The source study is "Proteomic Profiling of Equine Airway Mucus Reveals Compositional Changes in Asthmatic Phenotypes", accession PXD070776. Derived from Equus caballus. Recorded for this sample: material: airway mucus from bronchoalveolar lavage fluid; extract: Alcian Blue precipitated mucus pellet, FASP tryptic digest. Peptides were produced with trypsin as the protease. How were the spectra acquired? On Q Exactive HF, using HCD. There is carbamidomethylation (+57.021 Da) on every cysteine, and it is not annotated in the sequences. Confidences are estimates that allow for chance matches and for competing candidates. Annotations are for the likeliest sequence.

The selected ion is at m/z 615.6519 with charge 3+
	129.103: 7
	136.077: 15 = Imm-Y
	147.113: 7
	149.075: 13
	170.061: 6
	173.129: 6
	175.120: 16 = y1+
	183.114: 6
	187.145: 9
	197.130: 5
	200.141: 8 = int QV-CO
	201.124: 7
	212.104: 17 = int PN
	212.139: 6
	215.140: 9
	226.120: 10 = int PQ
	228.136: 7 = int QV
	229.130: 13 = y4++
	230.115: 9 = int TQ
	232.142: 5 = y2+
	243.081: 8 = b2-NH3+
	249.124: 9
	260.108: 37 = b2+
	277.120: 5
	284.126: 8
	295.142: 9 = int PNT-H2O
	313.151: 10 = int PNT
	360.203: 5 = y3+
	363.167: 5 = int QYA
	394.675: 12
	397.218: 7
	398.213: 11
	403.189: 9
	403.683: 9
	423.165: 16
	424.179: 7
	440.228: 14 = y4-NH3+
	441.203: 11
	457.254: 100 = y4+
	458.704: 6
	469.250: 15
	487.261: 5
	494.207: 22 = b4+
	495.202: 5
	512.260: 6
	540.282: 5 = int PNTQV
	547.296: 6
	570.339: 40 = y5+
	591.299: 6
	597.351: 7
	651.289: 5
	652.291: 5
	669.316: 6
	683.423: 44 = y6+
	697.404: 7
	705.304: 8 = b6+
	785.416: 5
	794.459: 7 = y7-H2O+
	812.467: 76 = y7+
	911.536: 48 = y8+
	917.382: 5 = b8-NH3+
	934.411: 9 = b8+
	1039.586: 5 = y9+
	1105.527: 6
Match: MQYAPNTQVEILPQGR
ID confidence: 99%
Alternative assignments: none in contention
Modified residues: none
Molecular formula: C80H129N23O25S
Calculated mass: 1843.9251 Da
Intensity explained: 67%
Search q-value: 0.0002
Taxon: Equus caballus
Neutral mass: 1843.934 Da